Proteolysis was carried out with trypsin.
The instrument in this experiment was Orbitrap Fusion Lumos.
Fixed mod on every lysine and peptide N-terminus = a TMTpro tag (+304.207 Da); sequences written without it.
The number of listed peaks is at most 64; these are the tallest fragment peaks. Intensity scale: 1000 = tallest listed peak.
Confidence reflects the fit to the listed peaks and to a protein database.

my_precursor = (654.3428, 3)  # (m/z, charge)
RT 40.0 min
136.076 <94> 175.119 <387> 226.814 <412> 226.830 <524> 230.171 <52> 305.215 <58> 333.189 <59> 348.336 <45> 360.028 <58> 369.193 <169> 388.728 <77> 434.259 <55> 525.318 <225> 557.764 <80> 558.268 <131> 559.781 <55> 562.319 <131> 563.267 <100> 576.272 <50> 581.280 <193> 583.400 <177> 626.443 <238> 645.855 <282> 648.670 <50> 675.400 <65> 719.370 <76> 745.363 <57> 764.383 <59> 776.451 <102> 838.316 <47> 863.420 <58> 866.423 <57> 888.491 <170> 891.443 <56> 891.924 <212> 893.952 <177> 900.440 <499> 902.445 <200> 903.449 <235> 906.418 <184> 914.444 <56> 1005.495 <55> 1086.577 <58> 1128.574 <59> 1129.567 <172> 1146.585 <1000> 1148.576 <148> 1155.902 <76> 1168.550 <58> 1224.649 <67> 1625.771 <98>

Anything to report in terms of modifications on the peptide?
No, none.

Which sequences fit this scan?
EQITYVADRPGHDR
Reliability: secure
Alternatives: none

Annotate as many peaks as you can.
136.076 Imm-Y; 175.119 y1; 305.215 intact tag; 369.193 y6^2+; 434.259 b1; 562.319 b2; 563.267 y5-18; 581.280 y5; 648.670 parent-17^3+; 675.400 b3; 719.370 y6-18; 764.383 y13^2+; 776.451 b4; 893.952 b13^2+; 906.418 y8-17; 1005.495 y9-17; 1168.550 y10-17; 1224.649 b8

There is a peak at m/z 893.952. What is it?
That's b13^2+ at m/z 893.952, in other words the first 13 residues (EQITYVADRPGHD), charge 2+.

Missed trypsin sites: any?
No missed cleavages.

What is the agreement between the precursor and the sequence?
The m/z should be 654.3435 in theory, so the error is -1.1 ppm.

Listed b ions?
b1, b2, b3, b4, b8 and b13.